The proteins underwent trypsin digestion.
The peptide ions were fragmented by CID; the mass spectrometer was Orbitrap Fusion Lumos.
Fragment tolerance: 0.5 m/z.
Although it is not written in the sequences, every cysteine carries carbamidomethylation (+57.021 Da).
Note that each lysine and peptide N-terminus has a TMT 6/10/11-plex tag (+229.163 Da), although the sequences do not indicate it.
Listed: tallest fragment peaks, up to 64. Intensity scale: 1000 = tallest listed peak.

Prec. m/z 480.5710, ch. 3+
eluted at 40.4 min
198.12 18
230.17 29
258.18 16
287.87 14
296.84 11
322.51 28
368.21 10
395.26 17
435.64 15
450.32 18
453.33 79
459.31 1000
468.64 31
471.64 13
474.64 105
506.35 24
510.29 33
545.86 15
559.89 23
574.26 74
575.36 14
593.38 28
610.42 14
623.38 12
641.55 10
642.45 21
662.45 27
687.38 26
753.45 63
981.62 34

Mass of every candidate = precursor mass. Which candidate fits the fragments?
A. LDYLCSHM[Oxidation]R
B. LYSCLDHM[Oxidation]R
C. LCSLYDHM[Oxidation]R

B; LYSCLDHM[Oxidation]R.

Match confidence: 0.99
Peak annotations: 459.31 [y_3], 474.64 [prec-H2O 3+], 506.35 [b_2], 559.89 [b_7 2+], 574.26 [y_4], 593.38 [b_3], 687.38 [y_5], 753.45 [b_4], 981.62 [b_6]